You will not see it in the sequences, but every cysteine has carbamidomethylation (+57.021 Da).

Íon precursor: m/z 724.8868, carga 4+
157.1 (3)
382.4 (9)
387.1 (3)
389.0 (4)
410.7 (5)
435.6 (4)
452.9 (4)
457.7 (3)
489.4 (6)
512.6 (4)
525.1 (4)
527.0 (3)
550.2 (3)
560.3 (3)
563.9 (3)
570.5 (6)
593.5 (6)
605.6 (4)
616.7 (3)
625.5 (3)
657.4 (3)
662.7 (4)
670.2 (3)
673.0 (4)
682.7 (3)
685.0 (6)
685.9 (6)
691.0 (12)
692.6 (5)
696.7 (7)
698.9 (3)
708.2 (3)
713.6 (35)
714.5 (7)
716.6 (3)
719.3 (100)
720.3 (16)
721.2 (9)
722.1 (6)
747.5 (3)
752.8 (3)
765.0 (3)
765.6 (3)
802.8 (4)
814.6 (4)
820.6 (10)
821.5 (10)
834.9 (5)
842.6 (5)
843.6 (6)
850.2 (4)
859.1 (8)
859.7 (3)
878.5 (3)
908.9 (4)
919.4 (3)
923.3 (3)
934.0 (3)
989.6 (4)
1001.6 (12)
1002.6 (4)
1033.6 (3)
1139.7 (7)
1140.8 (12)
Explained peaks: y8+ = 842.6, y11+ +PTV = 1139.7, y15++ = 765.6, y20++ = 989.6, b6+ = 593.5, b7+ +V = 692.6, b8++ +A = 382.4, b9+ +G = 820.6, b12+ +VGG = 1033.6, b16-H2O++ or b16-NH3++ = 719.3
Candidate sequences:
  HLVSGVVAGVGGYGNSFGVPTVGGLVGFHR [probable]
Modified residues: none
Monoisotopic mass: 2895.5144 Da
Mass error: +1.3 ppm
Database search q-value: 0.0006
Source protein: Phosphoribosylformylglycinamidine synthase subunit PurL (purL, A0AAX3WEU2)
Residues: 144-173
Species: Methylorubrum extorquens

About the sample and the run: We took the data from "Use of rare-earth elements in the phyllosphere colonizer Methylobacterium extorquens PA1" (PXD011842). organism=Methylorubrum extorquens PA1. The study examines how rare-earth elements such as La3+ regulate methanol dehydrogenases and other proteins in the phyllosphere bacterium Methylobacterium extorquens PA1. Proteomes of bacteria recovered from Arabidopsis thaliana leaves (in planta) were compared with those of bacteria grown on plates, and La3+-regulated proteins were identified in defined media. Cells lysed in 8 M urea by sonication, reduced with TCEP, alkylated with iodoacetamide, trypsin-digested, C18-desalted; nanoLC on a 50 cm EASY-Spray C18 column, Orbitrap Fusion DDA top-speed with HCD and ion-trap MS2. Recorded for this sample: strain: PA1; material: bacterial cells; setting: in planta (Arabidopsis thaliana phyllosphere). The protease here was trypsin. The fragmentation method was HCD, and the measurements were made on Orbitrap Fusion. Fragments were measured at unit resolution, so match them within 0.5 m/z.